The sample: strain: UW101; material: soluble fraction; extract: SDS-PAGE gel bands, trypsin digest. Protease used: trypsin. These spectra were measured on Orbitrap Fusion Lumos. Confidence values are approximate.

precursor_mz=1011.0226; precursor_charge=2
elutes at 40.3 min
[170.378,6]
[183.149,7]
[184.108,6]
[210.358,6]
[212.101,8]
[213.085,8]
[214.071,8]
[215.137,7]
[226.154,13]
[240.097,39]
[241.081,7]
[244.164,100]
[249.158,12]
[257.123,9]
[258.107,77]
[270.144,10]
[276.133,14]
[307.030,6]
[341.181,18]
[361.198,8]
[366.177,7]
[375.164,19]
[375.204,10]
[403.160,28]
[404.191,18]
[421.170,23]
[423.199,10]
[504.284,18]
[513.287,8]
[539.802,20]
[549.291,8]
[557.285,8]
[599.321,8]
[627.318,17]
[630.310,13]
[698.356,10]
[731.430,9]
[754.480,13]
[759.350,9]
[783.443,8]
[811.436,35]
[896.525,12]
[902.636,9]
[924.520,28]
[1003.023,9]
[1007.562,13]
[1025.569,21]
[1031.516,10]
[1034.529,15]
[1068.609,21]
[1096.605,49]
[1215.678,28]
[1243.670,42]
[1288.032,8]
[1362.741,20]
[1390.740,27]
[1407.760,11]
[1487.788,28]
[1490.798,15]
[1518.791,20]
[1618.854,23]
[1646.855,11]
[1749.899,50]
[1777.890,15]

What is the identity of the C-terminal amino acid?
Lysine, K.

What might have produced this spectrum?
* IRNNEALLTAFFQQMPK (prob. 0.90)

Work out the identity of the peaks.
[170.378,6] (?)
[183.149,7] (?)
[184.108,6] (?)
[210.358,6] (?)
[212.101,8] (?)
[213.085,8] (?)
[214.071,8] (?)
[215.137,7] (?)
[226.154,13] (y2-H2O)
[240.097,39] (?)
[241.081,7] (?)
[244.164,100] (y2)
[249.158,12] (?)
[257.123,9] (?)
[258.107,77] (?)
[270.144,10] (?)
[276.133,14] (?)
[307.030,6] (?)
[341.181,18] (?)
[361.198,8] (?)
[366.177,7] (internal AFF)
[375.164,19] (?)
[375.204,10] (y3)
[403.160,28] (?)
[404.191,18] (internal FQQ)
[421.170,23] (?)
[423.199,10] (internal FFQ)
[504.284,18] (b9-H2O²⁺)
[513.287,8] (b9²⁺)
[539.802,20] (b10-H2O²⁺)
[549.291,8] (?)
[557.285,8] (?)
[599.321,8] (a5)
[627.318,17] (b5)
[630.310,13] (?)
[698.356,10] (b6)
[731.430,9] (?)
[754.480,13] (?)
[759.350,9] (?)
[783.443,8] (a7)
[811.436,35] (b7)
[896.525,12] (a8)
[902.636,9] (?)
[924.520,28] (b8)
[1003.023,9] (?)
[1007.562,13] (b9-H2O)
[1025.569,21] (b9)
[1031.516,10] (?)
[1034.529,15] (?)
[1068.609,21] (a10)
[1096.605,49] (b10)
[1215.678,28] (a11)
[1243.670,42] (b11)
[1288.032,8] (?)
[1362.741,20] (a12)
[1390.740,27] (b12)
[1407.760,11] (?)
[1487.788,28] (?)
[1490.798,15] (a13)
[1518.791,20] (b13)
[1618.854,23] (a14)
[1646.855,11] (b14)
[1749.899,50] (a15)
[1777.890,15] (b15)

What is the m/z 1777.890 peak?
m/z 1777.890 corresponds to b15, i.e. the first 15 residues (IRNNEALLTAFFQQM), charge 1+.

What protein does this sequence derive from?
adenosine deaminase (Fjoh_3493, A5FE69), residues 28 to 44.

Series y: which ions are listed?
y2 and y3.